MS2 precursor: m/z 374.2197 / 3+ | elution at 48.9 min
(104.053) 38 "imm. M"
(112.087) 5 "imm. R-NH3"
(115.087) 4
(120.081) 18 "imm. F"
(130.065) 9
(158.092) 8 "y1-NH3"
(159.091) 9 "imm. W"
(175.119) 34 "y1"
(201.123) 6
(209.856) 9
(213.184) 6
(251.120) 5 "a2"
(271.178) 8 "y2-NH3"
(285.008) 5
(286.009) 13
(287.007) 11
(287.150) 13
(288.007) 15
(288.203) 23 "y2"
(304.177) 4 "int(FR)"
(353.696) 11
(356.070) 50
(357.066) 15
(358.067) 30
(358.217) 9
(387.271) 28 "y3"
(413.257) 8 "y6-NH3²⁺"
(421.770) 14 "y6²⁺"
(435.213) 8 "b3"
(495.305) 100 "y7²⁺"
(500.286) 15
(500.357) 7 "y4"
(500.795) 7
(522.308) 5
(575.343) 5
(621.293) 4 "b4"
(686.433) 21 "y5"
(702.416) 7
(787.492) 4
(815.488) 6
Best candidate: MFRWLVLR
Confidence in the match: 0.99
Other possibilities: n/a
Mods: none
Error: -0.2 ppm
Cleavages seen: 7 of 7
Species: Mus musculus

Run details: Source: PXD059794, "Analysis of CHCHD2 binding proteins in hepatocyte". Source species: Mus musculus. Protease: trypsin. Data acquired on Q Exactive HF.